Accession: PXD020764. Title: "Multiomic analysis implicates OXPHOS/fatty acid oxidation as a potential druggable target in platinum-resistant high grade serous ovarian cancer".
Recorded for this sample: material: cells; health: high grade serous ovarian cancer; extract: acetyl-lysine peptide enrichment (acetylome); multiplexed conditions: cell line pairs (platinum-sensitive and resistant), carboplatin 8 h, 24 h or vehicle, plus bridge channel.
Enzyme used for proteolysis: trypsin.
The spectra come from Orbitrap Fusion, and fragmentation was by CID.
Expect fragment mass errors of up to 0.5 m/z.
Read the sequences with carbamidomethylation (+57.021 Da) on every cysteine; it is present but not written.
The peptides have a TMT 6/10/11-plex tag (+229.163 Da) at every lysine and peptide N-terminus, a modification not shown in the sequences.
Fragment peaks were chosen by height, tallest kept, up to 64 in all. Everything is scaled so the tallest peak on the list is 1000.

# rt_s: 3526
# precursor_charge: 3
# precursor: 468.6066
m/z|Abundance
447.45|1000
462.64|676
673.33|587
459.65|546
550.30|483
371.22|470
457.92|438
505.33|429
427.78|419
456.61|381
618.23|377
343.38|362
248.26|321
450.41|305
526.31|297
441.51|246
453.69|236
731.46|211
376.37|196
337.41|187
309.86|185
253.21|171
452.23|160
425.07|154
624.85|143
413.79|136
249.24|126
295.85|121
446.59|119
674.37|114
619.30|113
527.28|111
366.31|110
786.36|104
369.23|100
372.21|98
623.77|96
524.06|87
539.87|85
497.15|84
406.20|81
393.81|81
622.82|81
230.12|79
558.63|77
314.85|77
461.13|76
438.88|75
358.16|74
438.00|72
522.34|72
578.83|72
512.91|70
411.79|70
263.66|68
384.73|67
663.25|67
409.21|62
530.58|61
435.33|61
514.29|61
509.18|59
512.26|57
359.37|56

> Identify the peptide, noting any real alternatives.
QM[+15.9949]LLFTHIR, probability 0.99

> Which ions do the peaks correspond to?
263.66 y4 2+ | 337.41 y5 2+ | 358.16 b1 | 366.31 b4 2+ | 393.81 y6 2+ | 425.07 y3 | 450.41 y7 2+ | 462.64 precursor-H2O 3+ | 505.33 b2 | 524.06 y8 2+ | 526.31 y4 | 527.28 y4 iso1 | 618.23 b3 | 619.30 b3 iso1 | 673.33 y5 | 674.37 y5 iso1 | 731.46 b4 | 786.36 y6

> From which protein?
E3 ubiquitin-protein ligase HUWE1 (HUWE1, Q7Z6Z7), residues 254 to 262.

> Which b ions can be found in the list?
b1, b2, b3 and b4.